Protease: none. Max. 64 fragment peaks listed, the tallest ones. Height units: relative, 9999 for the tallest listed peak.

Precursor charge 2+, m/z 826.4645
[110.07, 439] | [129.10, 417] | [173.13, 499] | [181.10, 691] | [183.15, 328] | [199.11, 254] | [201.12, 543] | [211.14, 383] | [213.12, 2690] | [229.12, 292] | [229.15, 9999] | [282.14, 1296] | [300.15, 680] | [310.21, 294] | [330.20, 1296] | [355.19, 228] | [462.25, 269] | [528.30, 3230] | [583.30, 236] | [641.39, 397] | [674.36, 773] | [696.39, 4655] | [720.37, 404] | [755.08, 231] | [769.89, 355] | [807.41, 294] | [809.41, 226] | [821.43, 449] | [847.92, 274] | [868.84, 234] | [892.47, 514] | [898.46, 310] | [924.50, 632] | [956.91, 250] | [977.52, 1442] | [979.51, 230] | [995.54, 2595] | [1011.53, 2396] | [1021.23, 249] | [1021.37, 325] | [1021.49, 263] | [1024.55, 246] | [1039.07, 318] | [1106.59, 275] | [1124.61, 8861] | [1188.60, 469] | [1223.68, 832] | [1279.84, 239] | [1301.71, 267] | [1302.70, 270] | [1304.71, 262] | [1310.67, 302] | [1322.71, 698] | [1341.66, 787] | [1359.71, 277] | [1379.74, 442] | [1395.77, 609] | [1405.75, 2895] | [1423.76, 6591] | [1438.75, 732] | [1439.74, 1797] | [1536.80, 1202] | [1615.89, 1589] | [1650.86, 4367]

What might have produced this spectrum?
SIVEPKDEILPTTPI 99%

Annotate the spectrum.
229.15: y2
1124.61: b10
1423.76: b13
696.39: PKDEIL internal
528.30: y5
1405.75: b13-18
1011.53: b9
282.14: PTT-18 internal
330.20: y3
1223.68: y11
1322.71: b12
181.10: PT-18 internal
300.15: PTT internal
1395.77: a13
201.12: b2
173.13: a2
641.39: y6
211.14: y2-18
898.46: b8
229.12: VE internal
1304.71: b12-18
199.11: PT internal
583.30: PKDEI internal
355.19: EPK internal

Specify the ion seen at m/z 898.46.
m/z 898.46 represents b8, namely the first 8 residues (SIVEPKDE), charge 1+.

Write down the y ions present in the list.
y2, y3, y5, y6 and y11.

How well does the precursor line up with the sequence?
Taking 826.4613 as the calculated m/z, the error equals +3.9 ppm.

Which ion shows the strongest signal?
m/z 229.15, ion y2, the last 2 residues (PI), charge 1+.